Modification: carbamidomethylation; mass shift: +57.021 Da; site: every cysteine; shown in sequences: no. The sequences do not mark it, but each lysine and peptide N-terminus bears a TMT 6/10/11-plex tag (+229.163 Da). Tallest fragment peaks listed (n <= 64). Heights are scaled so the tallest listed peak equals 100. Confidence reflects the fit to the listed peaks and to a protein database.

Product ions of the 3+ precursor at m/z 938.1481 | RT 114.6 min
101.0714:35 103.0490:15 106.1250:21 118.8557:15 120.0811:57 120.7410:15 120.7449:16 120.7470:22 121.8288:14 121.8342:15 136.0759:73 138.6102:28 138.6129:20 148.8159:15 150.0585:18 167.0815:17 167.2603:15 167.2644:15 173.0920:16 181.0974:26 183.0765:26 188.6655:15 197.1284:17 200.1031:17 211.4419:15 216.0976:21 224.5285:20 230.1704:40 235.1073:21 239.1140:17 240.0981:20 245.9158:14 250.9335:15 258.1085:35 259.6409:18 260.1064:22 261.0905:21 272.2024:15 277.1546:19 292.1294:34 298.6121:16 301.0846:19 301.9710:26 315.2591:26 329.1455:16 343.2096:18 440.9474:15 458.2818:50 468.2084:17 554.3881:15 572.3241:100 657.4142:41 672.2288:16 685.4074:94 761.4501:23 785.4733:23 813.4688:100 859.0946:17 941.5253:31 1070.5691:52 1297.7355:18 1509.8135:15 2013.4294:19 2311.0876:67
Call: LDNLQQEIDFLTALYQAELSQM
Reliability: fairly high, 90%
Could also be: none in contention
Mods: only the fixed ones
Elemental formula: C122[13C]4H199N28[15N]O41S
Calculated mass: 2811.4204 Da
Precursor error: +0.8 ppm
Share of listed intensity explained: 46%
Source protein: Keratin, type II cytoskeletal 1 (KRT1, P04264)
Taxon: Homo sapiens
Measured neutral mass: 2811.422 Da
Fragment assignments:
101.0714 35 imm. Q
103.0490 15 ?
106.1250 21 ?
118.8557 15 ?
120.0811 57 imm. F
120.7410 15 ?
120.7449 16 ?
120.7470 22 ?
121.8288 14 ?
121.8342 15 ?
136.0759 73 imm. Y
138.6102 28 ?
138.6129 20 ?
148.8159 15 ?
150.0585 18 y(1)
167.0815 17 ?
167.2603 15 ?
167.2644 15 ?
173.0920 16 ?
181.0974 26 ?
183.0765 26 ?
188.6655 15 ?
197.1284 17 ?
200.1031 17 ?
211.4419 15 ?
216.0976 21 ?
224.5285 20 ?
230.1704 40 cleaved tag
235.1073 21 ?
239.1140 17 ?
240.0981 20 ?
245.9158 14 ?
250.9335 15 ?
258.1085 35 ?
259.6409 18 ?
260.1064 22 y(2)-H2O
261.0905 21 y(2)-NH3
272.2024 15 ?
277.1546 19 ?
292.1294 34 ?
298.6121 16 ?
301.0846 19 ?
301.9710 26 ?
315.2591 26 a(1)
329.1455 16 QAE internal
343.2096 18 ?
440.9474 15 ?
458.2818 50 b(2)
468.2084 17 ?
554.3881 15 ?
572.3241 100 b(3)
657.4142 41 a(4)
672.2288 16 ?
685.4074 94 b(4)
761.4501 23 ?
785.4733 23 a(5)
813.4688 100 b(5)
859.0946 17 ?
941.5253 31 b(6)
1070.5691 52 b(7)
1297.7355 18 ?
1509.8135 15 ?
2013.4294 19 ?
2311.0876 67 ?

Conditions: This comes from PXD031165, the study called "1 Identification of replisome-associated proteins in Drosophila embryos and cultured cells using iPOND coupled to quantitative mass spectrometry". organism=Drosophila melanogaster. Recorded for this sample: material: whole embryos; time: 3-5 h after egg laying (post-MZT); extract: iPOND streptavidin pull-down of EdU-labelled nascent chromatin; multiplexed conditions: EdU pulse and thymidine chase replicates. The enzyme used for digestion was trypsin. The spectra were recorded with HCD fragmentation.